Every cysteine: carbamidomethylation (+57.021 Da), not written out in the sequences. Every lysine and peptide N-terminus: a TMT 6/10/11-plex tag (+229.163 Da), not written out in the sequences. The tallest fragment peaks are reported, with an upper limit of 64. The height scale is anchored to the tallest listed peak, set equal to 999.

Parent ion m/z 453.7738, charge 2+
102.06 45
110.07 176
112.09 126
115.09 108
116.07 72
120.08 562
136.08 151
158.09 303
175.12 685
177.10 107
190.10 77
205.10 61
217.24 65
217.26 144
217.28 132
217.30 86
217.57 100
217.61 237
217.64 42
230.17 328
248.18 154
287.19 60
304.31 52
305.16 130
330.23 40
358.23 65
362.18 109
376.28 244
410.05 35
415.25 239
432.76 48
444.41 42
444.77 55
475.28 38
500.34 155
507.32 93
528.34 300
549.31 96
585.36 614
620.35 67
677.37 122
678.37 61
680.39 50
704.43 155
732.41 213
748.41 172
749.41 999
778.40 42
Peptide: GAGIGFR, tentative; alternatively GAGLGFR, tentative
Identified fragments for the first candidate:
- 175.12: y1
- 549.31: y5
- 620.35: y6
- 287.19: b1
- 358.23: b2
- 415.25: b3
- 528.34: b4
- 585.36: b5
- 732.41: b6
- 158.09: y1-NH3
- 305.16: y2-NH3
- 362.18: y3-NH3
- 330.23: a2
- 500.34: a4
- 704.43: a6
- 444.77: precursor-H2O++
- 177.10: internal GF-CO
- 205.10: internal GF
- 112.09: Imm-R-NH3
- 120.08: Imm-F
- 230.17: cleaved tag

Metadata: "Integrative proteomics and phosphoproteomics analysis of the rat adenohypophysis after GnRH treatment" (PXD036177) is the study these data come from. Sample from Rattus norvegicus. Experimental condition: material: adenohypophysis; multiplexed conditions: negative control and GnRH (gonadorelin) treated. Digestion enzyme: trypsin. Fragmentation by HCD; spectra measured on Q Exactive HF.